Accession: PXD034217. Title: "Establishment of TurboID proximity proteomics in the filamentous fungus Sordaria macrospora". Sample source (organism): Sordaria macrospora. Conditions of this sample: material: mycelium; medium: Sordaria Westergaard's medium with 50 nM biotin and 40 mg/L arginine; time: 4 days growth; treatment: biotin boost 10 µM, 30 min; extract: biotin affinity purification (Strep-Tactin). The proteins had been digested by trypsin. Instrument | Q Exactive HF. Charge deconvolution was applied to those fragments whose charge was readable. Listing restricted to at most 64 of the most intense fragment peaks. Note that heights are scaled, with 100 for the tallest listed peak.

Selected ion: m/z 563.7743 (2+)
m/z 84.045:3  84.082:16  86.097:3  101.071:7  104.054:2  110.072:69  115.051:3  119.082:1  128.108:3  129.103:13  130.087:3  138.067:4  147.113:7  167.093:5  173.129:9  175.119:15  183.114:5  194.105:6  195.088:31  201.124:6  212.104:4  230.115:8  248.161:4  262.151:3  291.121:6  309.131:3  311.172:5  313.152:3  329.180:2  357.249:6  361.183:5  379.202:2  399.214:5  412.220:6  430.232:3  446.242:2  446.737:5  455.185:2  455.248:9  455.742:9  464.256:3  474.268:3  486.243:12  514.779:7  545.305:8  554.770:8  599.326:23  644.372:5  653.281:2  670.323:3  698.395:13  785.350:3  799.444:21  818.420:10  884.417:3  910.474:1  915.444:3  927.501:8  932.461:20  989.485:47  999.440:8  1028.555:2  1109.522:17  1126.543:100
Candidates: {"HGNC[Propionamide]VALGER": "probable"}
Modifications: propionamide on C4
Backbone bonds with an ion: 8 of 9
Organism: Sordaria macrospora
Annotated peaks:
175.119: y1
361.183: y3
474.268: y4
545.305: y5
644.372: y6
818.420: y7
932.461: y8
989.485: y9
195.088: b2
309.131: b3
653.281: b6
915.444: y8-NH3
486.243: y9-H2O++
291.121: b3-H2O
167.093: a2
554.770: parent-H2O++
1126.543: parent
84.045: imm E-H2O
86.097: imm L/I
110.072: imm H